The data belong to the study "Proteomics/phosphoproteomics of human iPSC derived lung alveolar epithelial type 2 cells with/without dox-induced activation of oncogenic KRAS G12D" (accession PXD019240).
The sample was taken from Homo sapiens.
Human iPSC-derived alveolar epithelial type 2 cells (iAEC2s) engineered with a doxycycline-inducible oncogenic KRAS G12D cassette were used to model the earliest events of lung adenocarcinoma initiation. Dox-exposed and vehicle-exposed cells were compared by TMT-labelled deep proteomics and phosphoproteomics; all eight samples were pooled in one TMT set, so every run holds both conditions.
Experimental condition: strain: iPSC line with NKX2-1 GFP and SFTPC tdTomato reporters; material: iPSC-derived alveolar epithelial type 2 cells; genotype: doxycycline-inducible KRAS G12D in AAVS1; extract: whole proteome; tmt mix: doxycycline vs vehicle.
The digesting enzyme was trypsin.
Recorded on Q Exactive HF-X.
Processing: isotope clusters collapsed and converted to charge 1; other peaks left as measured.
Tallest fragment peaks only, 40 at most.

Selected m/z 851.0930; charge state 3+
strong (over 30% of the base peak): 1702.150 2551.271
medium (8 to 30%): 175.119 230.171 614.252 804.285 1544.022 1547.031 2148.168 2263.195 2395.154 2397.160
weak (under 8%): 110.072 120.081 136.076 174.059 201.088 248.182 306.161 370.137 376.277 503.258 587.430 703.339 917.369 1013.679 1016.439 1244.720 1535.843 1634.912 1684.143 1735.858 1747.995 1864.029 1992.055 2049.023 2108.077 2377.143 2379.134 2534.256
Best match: (+42.01)-MDDREDLVYQAK(+229.16)LAEQAER - 99%
Formula: C105[13C]4H176N29[15N]O38S; Calculated mass: 2550.2587 Da; Explained intensity: 47%; Backbone bonds with an ion: 12 of 18; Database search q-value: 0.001; Neutral mass: 2550.257 Da
Peaks accounted for: 136.076 (imm. Y), 174.059 (b1), 175.119 (y1), 230.171 (whole tag), 503.258 (y4), 703.339 (y6), 804.285 (b6), 917.369 (b7), 1016.439 (b8), 1244.720 (y9), 1535.843 (y11), 1634.912 (y12), 1735.858 (b12), 1747.995 (y13), 1992.055 (y15), 2049.023 (b15), 2148.168 (y16), 2263.195 (y17), 2377.143 (b18), 2551.271 (prec)